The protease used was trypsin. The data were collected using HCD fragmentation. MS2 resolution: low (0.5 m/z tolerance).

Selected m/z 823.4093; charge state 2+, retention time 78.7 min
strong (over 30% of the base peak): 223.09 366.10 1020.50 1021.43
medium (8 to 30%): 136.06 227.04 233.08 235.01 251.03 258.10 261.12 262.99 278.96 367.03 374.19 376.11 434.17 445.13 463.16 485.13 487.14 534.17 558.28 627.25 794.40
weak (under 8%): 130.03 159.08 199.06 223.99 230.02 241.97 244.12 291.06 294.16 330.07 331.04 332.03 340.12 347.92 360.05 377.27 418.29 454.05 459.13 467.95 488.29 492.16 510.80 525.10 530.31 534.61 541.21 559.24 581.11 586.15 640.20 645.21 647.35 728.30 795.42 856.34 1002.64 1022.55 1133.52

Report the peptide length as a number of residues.
14 residues long.

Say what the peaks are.
y3 376.11 | y4 463.16 | y5 534.17 | y6 647.35 | y7 794.40 | y9 1020.50 | y9²⁺ 510.80 | y10 1133.52 | b2 251.03 | b3 366.10 | y1-NH3 130.03 | y2-NH3 258.10 | y4-H2O 445.13 | y10-H2O²⁺ 558.28 | b2-H2O 233.08 | a2 223.09 | a4 485.13 | imm Y 136.06 | b3+i 367.03 | y9+i 1021.43

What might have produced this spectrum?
{"SYDFLPEFLASTQK": 0.99}

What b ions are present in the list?
b2 and b3.

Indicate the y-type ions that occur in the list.
y3, y4, y5, y6, y7, y9 and y10.

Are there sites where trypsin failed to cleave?
The peptide contains none.